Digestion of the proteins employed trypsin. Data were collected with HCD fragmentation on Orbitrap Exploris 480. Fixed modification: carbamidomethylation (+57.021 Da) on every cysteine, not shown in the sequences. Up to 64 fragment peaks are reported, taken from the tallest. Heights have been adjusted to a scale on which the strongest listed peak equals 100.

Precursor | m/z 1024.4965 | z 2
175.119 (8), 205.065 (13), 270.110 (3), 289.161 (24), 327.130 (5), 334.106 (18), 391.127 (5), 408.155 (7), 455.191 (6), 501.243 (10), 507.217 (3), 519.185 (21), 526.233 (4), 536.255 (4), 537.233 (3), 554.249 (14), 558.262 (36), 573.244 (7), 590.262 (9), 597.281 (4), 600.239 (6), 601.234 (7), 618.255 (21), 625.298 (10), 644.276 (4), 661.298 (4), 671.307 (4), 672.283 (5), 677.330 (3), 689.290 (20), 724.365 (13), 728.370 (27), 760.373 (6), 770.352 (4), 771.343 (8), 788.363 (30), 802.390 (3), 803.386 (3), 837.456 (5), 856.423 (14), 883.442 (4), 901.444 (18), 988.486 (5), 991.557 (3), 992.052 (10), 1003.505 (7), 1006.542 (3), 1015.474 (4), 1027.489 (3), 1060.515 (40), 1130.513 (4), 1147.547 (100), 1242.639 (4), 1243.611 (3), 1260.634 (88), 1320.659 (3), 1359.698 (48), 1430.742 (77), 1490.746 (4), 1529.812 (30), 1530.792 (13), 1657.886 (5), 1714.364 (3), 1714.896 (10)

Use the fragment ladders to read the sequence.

Precursor at m/z 1024.4965 and 2+, hence neutral mass 2046.978 Da.

Reading from the C-terminal end, the y series starts at water plus a proton (19.018):
y1 175.119: +156.101 = R
y2 289.161: +114.042 = N
y4 501.243: +212.082 = a gap that could be D + P
y5 558.262: +57.019 = G
y7 728.370: +170.108 = a gap that could be A + V, or G + L/I
y8 856.423: +128.053 = Q
y9 1003.505: +147.082 = F
y10 1060.515: +57.010 = G
y11 1147.547: +87.032 = S
y12 1260.634: +113.087 = L/I
y13 1359.698: +99.064 = V
y14 1430.742: +71.044 = A
y15 1529.812: +99.070 = V
y16 1657.886: +128.074 = Q
y17 1714.896: +57.010 = G
Gap between the last y ion and the whole peptide (MH+): 333.09 = a gap, left open

Here is the b series, read from the N-terminus and starting from a proton (1.007):
b2 205.065: +204.058 = a gap that could be G + M(+15.99)
b3 334.106: +129.041 = E
b4 391.127: +57.021 = G
b5 519.185: +128.058 = Q
b6 618.255: +99.070 = V
b7 689.290: +71.035 = A
b8 788.363: +99.073 = V
b9 901.444: +113.081 = L/I
b10 988.486: +87.042 = S
b(n) 1490.746: +502.260 = a gap, left open

So far the sequence reads [204.058]EGQVAVLSGFQ[170.108]G[212.082]NR, with masses in place of the unread parts. I and L are not distinguished.

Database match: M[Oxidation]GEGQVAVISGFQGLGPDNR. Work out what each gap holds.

204.058: M[Oxidation]G, 204.057 by calculation
170.108: GL, 170.106 by calculation
212.082: PD, 212.080 by calculation
The whole peptide comes to 2046.979 Da, against 2046.978 measured.

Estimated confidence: confident
Peak labels: 175.12 = y(1), 205.07 = b(2), 270.11 = b(3)-CH4SO, 289.16 = y(2), 327.13 = b(4)-CH4SO, 334.11 = b(3), 391.13 = b(4), 455.19 = b(5)-CH4SO, 501.24 = y(4), 519.19 = b(5), 558.26 = y(5), 590.26 = a(6), 600.24 = b(6)-H2O, 601.23 = b(6)-NH3, 618.26 = b(6), 625.30 = b(7)-CH4SO, 661.30 = a(7), 689.29 = b(7), 724.37 = b(8)-CH4SO, 728.37 = y(7), 770.35 = b(8)-H2O, 771.34 = b(8)-NH3, 788.36 = b(8), 856.42 = y(8), 883.44 = b(9)-H2O, 901.44 = b(9), 988.49 = b(10), 1003.51 = y(9), 1027.49 = b(11)-H2O, 1060.52 = y(10), 1130.51 = y(11)-NH3, 1147.55 = y(11), 1242.64 = y(12)-H2O, 1243.61 = y(12)-NH3, 1260.63 = y(12), 1359.70 = y(13), 1430.74 = y(14), 1490.75 = b(15), 1529.81 = y(15), 1657.89 = y(16), 1714.90 = y(17)